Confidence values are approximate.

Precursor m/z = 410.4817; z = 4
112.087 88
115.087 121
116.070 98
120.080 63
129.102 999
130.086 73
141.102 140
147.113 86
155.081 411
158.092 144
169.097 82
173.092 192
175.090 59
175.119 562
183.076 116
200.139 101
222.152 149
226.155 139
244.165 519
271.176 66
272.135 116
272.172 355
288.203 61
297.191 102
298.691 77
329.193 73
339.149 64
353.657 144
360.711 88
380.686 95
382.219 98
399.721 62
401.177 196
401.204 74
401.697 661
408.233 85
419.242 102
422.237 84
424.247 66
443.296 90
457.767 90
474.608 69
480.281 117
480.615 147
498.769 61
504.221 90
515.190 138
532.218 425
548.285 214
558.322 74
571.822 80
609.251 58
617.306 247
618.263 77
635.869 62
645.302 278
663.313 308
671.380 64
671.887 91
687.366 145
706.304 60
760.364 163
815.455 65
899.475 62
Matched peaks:
147.113  y1 +K
244.165  y2 +P
443.296  y4 +AK
222.152  y4^2
558.322  y5 +D
687.366  y6 +E
815.455  y7 +K
408.233  y7^2
457.767  y8^2 +V
571.822  y10^2 +VE
635.869  y11^2 +K
424.247  y11^3
671.380  y12^2 +A
480.281  y13^3 +P
129.102  y1-18
130.086  y1-17
226.155  y2-18
399.721  y7-17^2
183.076  b2-18
173.092  a2
297.191  int PAK
480.615  y13^3+i
671.887  y12^2+i
Possible peptides:
  EAPAKVEVKEDAKPK, probability 99%
PTMs: none; Formula: C72H123N19O24; Intensity explained: 36%; Species: Homo sapiens

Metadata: The material is from Homo sapiens. Recorded for this sample: clinical group: histologically normal; time: adult; material: spinal cord; extract: basic reversed-phase peptide fractionation; method: basic reversed-phase fractionation, LTQ Orbitrap Elite; fraction: 12. enzyme=trypsin. Tandem mass spectra were obtained by HCD.